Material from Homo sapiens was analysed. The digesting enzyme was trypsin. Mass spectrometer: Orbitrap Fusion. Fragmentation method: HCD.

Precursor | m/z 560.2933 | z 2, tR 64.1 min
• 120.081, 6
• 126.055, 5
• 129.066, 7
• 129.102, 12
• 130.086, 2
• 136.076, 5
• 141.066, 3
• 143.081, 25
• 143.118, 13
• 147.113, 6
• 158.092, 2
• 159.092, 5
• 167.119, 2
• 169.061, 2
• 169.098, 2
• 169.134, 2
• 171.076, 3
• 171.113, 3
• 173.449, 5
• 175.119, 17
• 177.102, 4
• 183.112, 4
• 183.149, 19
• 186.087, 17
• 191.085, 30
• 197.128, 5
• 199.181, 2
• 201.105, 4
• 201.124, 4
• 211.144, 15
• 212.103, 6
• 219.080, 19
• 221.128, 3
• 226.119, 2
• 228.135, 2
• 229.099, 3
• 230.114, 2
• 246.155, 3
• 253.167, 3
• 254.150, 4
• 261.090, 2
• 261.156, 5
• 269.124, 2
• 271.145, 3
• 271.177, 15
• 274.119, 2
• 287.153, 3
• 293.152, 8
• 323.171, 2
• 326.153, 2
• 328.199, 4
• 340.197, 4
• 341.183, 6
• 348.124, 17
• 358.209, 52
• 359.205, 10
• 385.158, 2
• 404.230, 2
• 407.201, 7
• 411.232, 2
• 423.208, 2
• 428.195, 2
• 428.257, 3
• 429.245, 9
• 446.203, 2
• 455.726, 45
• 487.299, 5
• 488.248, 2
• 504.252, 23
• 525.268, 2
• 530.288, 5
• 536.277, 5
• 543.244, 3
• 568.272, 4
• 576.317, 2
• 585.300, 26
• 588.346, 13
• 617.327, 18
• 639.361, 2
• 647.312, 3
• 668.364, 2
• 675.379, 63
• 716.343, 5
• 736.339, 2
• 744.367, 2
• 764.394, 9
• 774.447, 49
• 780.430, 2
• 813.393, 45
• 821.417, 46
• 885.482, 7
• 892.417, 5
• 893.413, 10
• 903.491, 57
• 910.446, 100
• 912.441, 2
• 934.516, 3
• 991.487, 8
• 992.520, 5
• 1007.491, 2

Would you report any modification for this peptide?
Nope.

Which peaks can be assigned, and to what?
147.113 y1, 261.156 y2, 358.209 y3, 429.245 y4, 530.288 y5, 617.327 y6, 764.394 y7, 821.417 y8, 129.066 b2, 186.087 b3, 129.102 y1-H2O, 130.086 y1-NH3, 340.197 y3-H2O, 341.183 y3-NH3, 744.367 b9-H2O, 158.092 a3, 120.081 imm(F)

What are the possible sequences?
GAGLGFSTAPNK (99%)
Probable second peptide in the scan: SMEVSTQLAR, 2+, precursor 561.28. Ions: 175.119 y1, 219.080 b2, 246.155 y2, 348.124 b3, 487.299 y4, 588.346 y5, 675.379 y6, 774.447 y7, 903.491 y8